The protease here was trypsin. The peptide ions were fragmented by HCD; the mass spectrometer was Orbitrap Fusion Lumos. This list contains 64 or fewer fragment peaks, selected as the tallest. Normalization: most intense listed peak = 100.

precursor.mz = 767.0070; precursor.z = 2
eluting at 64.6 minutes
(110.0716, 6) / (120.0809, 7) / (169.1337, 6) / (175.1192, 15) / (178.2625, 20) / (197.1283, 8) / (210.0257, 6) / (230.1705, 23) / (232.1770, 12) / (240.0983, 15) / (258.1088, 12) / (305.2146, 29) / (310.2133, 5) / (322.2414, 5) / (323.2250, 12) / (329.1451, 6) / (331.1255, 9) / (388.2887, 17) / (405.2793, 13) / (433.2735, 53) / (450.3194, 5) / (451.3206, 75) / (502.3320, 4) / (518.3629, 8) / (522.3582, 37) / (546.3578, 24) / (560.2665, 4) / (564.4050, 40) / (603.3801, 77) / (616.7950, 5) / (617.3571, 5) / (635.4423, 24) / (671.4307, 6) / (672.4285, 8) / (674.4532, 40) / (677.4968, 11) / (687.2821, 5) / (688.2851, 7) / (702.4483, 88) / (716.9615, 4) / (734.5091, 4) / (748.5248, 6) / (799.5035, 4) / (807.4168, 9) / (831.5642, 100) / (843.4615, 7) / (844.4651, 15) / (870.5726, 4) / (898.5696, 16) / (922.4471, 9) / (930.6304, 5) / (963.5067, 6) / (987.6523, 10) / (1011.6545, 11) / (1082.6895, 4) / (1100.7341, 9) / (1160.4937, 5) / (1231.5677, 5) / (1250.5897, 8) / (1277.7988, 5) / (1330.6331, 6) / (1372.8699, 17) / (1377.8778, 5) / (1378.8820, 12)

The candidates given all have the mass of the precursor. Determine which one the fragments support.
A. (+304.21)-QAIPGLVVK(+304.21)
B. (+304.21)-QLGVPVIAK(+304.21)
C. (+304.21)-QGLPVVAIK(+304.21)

B
Match counts for b and y ions: 4 for A, 16 for B and 12 for C.

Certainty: almost certain, 99%
Fragment matches:
451.3206 y1 +K(+304.21)
522.3582 y2 +A
635.4423 y3 +I
734.5091 y4 +V
831.5642 y5 +P
930.6304 y6 +V
987.6523 y7 +G
1100.7341 y8 +L
433.2735 b1 +(+304.21)-Q
546.3578 b2 +L
603.3801 b3 +G
702.4483 b4 +V
799.5035 b5 +P
898.5696 b6 +V
1011.6545 b7 +I
1082.6895 b8 +A
405.2793 a1
518.3629 a2
674.4532 a4
870.5726 a6
169.1337 internal VP-CO
197.1283 internal VP
310.2133 internal PVI
305.2146 tag ion